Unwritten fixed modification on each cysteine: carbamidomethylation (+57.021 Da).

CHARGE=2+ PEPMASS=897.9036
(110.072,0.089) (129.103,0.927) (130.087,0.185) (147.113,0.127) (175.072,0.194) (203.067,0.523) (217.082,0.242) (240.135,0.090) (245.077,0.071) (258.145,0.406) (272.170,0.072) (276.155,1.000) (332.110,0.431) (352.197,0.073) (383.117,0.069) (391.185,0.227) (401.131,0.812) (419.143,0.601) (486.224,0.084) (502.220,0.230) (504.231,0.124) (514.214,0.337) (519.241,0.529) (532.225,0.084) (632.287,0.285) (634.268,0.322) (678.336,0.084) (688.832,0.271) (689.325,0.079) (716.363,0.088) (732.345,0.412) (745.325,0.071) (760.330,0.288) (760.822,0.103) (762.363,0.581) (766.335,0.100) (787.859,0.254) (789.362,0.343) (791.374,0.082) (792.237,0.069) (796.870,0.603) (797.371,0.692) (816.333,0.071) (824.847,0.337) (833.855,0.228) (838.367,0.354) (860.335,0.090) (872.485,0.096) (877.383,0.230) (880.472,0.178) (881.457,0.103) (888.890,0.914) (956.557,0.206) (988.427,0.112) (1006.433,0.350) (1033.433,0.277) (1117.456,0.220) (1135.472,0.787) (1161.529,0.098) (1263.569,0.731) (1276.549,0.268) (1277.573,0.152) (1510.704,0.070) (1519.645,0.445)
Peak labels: 147.113 (y1+ +K); 276.155 (y2+ +E); 391.185 (y3+ +D); 519.241 (y4+ +Q); 634.268 (y5+ +D); 762.363 (y6+ +K); 877.383 (y7+ +D); 1006.433 (y8+ +E); 1135.472 (y9+ +E); 1263.569 (y10+ +K); 632.287 (y10++); 688.832 (y11++ +I); 732.345 (y12++ +S); 796.870 (y13++ +E); 203.067 (b2+ +SD); 332.110 (b3+ +E); 419.143 (b4+ +S); 532.225 (b5+ +I); 789.362 (b7+ +KE); 1033.433 (b9+ +ED); 1161.529 (b10+ +K); 1276.549 (b11+ +D); 1519.645 (b13+ +QD); 760.330 (b13++); 824.847 (b14++ +E); 129.103 (y1-H2O+); 130.087 (y1-NH3+); 258.145 (y2-H2O+); 502.220 (y4-NH3+); 988.427 (y8-H2O+); 1117.456 (y9-H2O+); 787.859 (y13-H2O++); 401.131 (b4-H2O+); 514.214 (b5-H2O+); 816.333 (b14-NH3++); 175.072 (a2+); 504.231 (a5+); 888.890 (p-H2O++); 217.082 (internal ES); 245.077 (internal DE); 797.371 (y13++ M+1)
Proposed sequence: SDESIKEEDKDQDEK
Probability: 0.99
Chemical formula: C71H115N19O35
Theoretical neutral mass: 1793.7803 Da
Mass error: +6.9 ppm
Share of listed intensity explained: 86%
Protein match: DNA (cytosine-5)-methyltransferase 1 (DNMT1, P26358)
Position in protein: 189-203
Species: Homo sapiens
Observed mass: 1793.793 Da
Order taken from the database: S1-D2

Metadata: Source species: Homo sapiens. Sample conditions: material: cell line; strain: IGROV1CP. Digestion was done with trypsin. The peptide ions were fragmented by HCD.